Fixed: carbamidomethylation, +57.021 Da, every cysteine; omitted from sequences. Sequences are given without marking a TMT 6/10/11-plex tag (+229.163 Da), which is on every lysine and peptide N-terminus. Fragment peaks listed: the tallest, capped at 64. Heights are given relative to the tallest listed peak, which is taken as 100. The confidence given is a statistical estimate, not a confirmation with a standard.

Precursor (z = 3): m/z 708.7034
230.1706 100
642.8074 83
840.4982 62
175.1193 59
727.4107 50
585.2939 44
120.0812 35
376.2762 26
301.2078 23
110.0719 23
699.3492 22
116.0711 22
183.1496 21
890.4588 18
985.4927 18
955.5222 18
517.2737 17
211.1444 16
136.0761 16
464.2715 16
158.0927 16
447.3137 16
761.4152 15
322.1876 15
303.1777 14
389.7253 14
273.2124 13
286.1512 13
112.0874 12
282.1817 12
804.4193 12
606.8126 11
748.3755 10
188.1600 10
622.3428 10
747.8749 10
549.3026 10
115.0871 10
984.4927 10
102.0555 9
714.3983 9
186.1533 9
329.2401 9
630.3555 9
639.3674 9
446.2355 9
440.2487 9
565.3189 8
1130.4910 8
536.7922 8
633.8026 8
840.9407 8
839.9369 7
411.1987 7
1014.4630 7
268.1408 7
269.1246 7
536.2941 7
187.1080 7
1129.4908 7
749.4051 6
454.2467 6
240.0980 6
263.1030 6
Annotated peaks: 175.1193 [y1 +R] | 303.1777 [y2 +Q] | 446.2355 [y3 +E[Methyl]] | 517.2737 [y4 +A] | 630.3555 [y5 +L] | 727.4107 [y6 +P] | 840.4982 [y7 +L] | 955.5222 [y8 +D] | 301.2078 [b1 +A] | 464.2715 [b2 +Y] | 565.3189 [b3 +T] | 622.3428 [b4 +G] | 389.7253 [b5 2+ +R] | 454.2467 [b6 2+ +E] | 585.2939 [b8 2+ +FD] | 642.8074 [b9 2+ +D] | 699.3492 [b10 2+ +L] | 747.8749 [b11 2+ +P] | 804.4193 [b12 2+ +L] | 839.9369 [b13 2+ +A] | 158.0927 [y1-NH3] | 286.1512 [y2-NH3] | 761.4152 [b5-NH3] | 890.4588 [b6-NH3] | 633.8026 [b9-H2O 2+] | 273.2124 [a1] | 183.1496 [internal LP-CO] | 211.1444 [internal LP] | 263.1030 [internal FD] | 282.1817 [internal PLA] | 102.0555 [E immonium] | 112.0874 [R-NH3 immonium] | 120.0812 [F immonium] | 136.0761 [Y immonium] | 230.1706 [intact tag] | 748.3755 [b11 2+ isotope]
Sequences that fit:
* AYTGREFDDLPLAE[Methyl]QR - 0.90
PTMs: methylation on E14; Chemical formula: C91[13C]4H147N24[15N]O30; Matched intensity: 73%; Bond coverage: 14 of 15; Protein's organism: Mus musculus; Observed mass: 2123.088 Da; Residues the ladder does not order: F7-D8

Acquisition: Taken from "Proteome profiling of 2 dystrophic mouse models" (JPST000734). Source organism: Mus musculus. Conditions of this sample: strain: C57BL/6 background; material: tibialis anterior muscle; health: mixed: healthy and Duchenne muscular dystrophy models; time: 16 weeks of age; multiplexed genotypes: wild type, mdx, mdx52 (3 mice each); fraction: IEF fraction 52. Proteolytic enzyme: trypsin. Peptides were fragmented with HCD and the spectra were recorded on Q Exactive.